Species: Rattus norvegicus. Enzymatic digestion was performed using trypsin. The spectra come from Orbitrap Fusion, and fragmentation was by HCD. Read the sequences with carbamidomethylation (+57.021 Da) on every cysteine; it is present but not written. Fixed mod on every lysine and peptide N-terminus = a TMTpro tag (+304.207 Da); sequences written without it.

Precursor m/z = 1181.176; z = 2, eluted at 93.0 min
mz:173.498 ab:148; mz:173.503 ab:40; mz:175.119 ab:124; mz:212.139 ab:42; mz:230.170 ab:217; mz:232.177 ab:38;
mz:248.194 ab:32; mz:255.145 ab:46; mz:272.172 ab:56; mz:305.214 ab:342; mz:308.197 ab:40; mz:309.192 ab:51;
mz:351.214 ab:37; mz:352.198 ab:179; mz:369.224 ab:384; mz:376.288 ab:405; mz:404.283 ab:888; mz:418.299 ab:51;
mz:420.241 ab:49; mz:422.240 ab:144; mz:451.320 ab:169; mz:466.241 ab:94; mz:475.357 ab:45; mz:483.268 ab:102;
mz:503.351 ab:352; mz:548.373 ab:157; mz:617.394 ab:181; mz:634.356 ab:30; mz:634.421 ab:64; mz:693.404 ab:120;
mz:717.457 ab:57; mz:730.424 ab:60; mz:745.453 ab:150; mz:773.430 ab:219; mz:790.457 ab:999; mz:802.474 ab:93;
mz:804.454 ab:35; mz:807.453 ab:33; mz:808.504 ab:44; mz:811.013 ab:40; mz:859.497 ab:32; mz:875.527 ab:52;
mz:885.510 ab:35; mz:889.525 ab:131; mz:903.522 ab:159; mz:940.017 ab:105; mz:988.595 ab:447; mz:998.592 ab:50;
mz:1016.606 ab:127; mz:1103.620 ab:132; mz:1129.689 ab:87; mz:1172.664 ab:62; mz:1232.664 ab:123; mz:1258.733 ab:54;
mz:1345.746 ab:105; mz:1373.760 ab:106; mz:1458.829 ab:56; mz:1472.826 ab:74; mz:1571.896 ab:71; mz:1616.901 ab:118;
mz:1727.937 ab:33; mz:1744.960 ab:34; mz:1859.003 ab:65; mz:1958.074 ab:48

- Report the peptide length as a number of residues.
  Length: 19 residues.

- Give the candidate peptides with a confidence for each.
  VVNQGTLLEDVVPPINPPR (prob. 99%)

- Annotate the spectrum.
  y1+: 175.119
y2+: 272.172
y3+: 369.224
y4+: 483.268
y6+: 693.404
y7+: 790.457
y8+: 889.525
y9+: 988.595
y10+: 1103.620
y11+: 1232.664
y12+: 1345.746
y13+: 1458.829
y15+: 1616.901
y16+: 1744.960
y17+: 1859.003
y18+: 1958.074
b1+: 404.283
b2+: 503.351
b3+: 617.394
b4+: 745.453
b5+: 802.474
b6+: 903.522
b7+: 1016.606
b8+: 1129.689
b9+: 1258.733
b10+: 1373.760
b11+: 1472.826
b12+: 1571.896
y2-NH3+: 255.145
y3-H2O+: 351.214
y3-NH3+: 352.198
y4-NH3+: 466.241
y7-NH3+: 773.430
y16-NH3+: 1727.937
b6-H2O+: 885.510
b7-H2O+: 998.592
a1+: 376.288
a2+: 475.357
a4+: 717.457
a6+: 875.527
precursor-NH3++: 1172.664
int. PPI: 308.197
int. PPIN: 422.240
intact tag: 305.214

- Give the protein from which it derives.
  Calmegin (Clgn, D3ZFS2), residues 247 to 265.